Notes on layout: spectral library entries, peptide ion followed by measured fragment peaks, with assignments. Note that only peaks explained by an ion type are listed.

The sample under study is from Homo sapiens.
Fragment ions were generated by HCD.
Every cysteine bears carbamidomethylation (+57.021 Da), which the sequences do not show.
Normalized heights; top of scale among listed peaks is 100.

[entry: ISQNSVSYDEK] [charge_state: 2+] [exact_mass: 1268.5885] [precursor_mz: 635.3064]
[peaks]
129.103 <13> y1-18
130.087 <9> y1-17
136.077 <6> imm(Y)
147.113 <16> y1
173.130 <16> a2
201.125 <18> b2
216.099 <15> int SQ
258.147 <32> y2-18
276.157 <39> y2
391.185 <16> y3
443.225 <10> b4
526.242 <17> y9-18^2+
554.251 <13> y4
570.256 <30> y10-17^2+
641.282 <90> y5
740.354 <51> y6
827.380 <37> y7
941.419 <100> y8
1052.475 <12> y9-17
1069.498 <12> y9
1156.513 <49> y10
Confidence in the match: 0.99

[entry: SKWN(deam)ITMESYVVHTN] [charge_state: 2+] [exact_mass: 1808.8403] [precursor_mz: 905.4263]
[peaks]
136.076 <6> imm(Y)
159.092 <4> imm(W)
216.134 <9> b2
353.155 <4> y3-18
371.166 <10> y3
402.213 <6> b3
470.237 <5> y4
517.241 <6> b4
590.760 <21> y10^2+
630.321 <4> b5
948.442 <5> y8
1079.498 <5> y9
1162.517 <5> y10-18
1163.500 <4> y10-17
1180.515 <100> y10
1293.602 <11> y11
1340.629 <3> b11
1408.649 <4> y12
1594.718 <5> y13
Confidence in the match: 0.99